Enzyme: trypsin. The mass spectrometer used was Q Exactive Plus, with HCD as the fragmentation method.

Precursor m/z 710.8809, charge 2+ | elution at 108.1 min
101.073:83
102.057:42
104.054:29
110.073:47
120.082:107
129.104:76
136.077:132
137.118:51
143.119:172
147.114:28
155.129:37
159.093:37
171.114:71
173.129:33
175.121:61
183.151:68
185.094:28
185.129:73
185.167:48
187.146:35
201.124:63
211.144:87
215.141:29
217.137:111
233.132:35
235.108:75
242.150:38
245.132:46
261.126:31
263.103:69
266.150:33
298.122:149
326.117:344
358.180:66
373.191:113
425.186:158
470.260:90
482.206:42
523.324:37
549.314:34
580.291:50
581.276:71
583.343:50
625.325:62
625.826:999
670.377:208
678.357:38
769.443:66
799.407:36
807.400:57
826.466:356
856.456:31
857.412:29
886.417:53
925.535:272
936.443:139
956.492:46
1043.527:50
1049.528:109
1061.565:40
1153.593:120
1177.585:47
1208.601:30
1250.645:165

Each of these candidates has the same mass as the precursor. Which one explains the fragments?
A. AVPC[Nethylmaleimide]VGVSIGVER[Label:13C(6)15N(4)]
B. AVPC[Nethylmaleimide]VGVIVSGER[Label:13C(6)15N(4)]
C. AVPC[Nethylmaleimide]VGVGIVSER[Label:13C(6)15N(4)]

Answer: A
Per candidate, the matched b and y ions number 11 for A, 9 for B and 9 for C.

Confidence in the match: firm, 99%
Ions assigned: 625.83 y11^2+, 826.47 y8, 326.12 internal PC[Nethylmaleimide], 925.54 y9, 670.38 y6, 143.12 a2, 1250.65 y11, 425.19 internal VPC[Nethylmaleimide], 298.12 internal PC[Nethylmaleimide]-28, 1153.59 y10, 470.26 y4, 185.13 y1, 171.11 b2, 581.28 internal PC[Nethylmaleimide]VGV, 769.44 y7, 201.12 internal SI, 583.34 y5, 102.06 imm E, 482.21 internal PC[Nethylmaleimide]VG, 173.13 internal SI-28